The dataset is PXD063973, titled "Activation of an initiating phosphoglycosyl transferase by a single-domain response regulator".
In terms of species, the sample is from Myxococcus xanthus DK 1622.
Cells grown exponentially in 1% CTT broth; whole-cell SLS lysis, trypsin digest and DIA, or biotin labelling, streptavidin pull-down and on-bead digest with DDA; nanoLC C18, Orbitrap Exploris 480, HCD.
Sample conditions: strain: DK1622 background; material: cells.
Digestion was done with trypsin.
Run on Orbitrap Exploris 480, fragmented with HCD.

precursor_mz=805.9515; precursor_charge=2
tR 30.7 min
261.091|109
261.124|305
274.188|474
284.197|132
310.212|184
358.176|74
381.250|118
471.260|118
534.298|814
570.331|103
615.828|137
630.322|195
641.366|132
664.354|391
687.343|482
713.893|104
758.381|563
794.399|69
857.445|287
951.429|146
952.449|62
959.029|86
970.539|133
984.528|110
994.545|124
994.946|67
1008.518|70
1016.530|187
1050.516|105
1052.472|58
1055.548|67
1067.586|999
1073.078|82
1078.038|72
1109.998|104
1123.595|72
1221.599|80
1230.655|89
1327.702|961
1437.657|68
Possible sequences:
1. ALVPYPLVAGPSGDVR | high
Precursor error: +3.5 ppm; Matched intensity: 80%; Bond coverage: 10 of 15; Species: Myxococcus xanthus; Neutral mass: 1609.888 Da
Matched peaks:
261.091|109 "?"
261.124|305 "internal-PY"
274.188|474 "y2+"
284.197|132 "b3+"
310.212|184 "internal-LVP"
358.176|74 "internal-PYP"
381.250|118 "b4+"
471.260|118 "internal-PYPL"
534.298|814 "y11++"
570.331|103 "internal-PYPLV"
615.828|137 "y12++"
630.322|195 "y6+"
641.366|132 "b6+"
664.354|391 "y13++"
687.343|482 "y7+"
713.893|104 "y14++"
758.381|563 "y8+"
794.399|69 "?"
857.445|287 "y9+"
951.429|146 "?"
952.449|62 "?"
959.029|86 "?"
970.539|133 "y10+"
984.528|110 "?"
994.545|124 "?"
994.946|67 "?"
1008.518|70 "?"
1016.530|187 "?"
1050.516|105 "?"
1052.472|58 "?"
1055.548|67 "?"
1067.586|999 "y11+"
1073.078|82 "?"
1078.038|72 "?"
1109.998|104 "?"
1123.595|72 "?"
1221.599|80 "?"
1230.655|89 "y12+"
1327.702|961 "y13+"
1437.657|68 "?"